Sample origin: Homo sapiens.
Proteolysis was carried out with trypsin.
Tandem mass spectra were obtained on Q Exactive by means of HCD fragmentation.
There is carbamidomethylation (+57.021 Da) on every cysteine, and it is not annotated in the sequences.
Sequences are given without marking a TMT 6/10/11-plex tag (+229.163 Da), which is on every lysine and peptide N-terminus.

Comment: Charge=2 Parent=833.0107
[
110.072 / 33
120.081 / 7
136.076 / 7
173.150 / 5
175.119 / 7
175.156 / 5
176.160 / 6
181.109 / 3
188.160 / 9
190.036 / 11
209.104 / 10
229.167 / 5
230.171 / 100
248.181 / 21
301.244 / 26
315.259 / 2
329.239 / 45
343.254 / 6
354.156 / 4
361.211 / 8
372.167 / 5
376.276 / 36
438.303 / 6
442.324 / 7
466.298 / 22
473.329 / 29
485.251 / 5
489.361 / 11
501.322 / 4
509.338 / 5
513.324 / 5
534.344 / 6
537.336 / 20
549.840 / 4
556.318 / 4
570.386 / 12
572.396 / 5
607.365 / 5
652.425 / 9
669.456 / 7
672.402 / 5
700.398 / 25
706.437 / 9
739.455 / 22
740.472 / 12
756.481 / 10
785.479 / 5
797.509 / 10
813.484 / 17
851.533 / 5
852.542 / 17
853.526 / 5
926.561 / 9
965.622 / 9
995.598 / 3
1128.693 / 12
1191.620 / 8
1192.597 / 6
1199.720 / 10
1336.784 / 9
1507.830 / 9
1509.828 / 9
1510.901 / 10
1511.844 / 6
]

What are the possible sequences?
1) VHAYIISYLK (confidence 0.99)

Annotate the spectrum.
  110.072 Imm-H
  136.076 Imm-Y
  181.109 int. HA-CO
  209.104 int. HA
  230.171 whole tag
  301.244 a1
  329.239 b1
  372.167 int. HAY
  376.276 y1
  438.303 a2
  466.298 b2
  485.251 int. HAYI
  489.361 y2
  509.338 a3
  537.336 b3
  652.425 y3
  672.402 a4
  700.398 b4
  739.455 y4
  813.484 b5
  852.542 y5
  926.561 b6
  965.622 y6
  995.598 b7-H2O
  1128.693 y7
  1199.720 y8
  1336.784 y9

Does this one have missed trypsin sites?
No.

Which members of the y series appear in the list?
y1, y2, y3, y4, y5, y6, y7, y8 and y9.